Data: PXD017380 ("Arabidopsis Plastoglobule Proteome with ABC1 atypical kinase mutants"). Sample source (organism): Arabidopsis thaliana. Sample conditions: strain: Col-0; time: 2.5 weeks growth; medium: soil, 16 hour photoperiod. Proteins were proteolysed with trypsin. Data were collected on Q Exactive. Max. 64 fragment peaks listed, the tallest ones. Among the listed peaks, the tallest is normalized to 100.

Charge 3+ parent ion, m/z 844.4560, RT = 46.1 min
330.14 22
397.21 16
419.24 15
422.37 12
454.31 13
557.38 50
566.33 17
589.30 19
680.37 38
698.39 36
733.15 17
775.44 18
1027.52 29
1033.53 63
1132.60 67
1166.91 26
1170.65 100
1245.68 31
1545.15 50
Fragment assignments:
775.44 → y6
1033.53 → y8 +EE
1132.60 → y9 +V
1245.68 → y10 +L
698.39 → b7
397.21 → b4-NH3
566.33 → b6-H2O
1027.52 → b10-H2O
589.30 → int. PYSIQ
Ranking: {"QTLAGLNPYSIQLVEEW[+31.9898]PLISK": 0.40, "another sequence or form": 0.60}
Precursor neutral mass: 2530.346 Da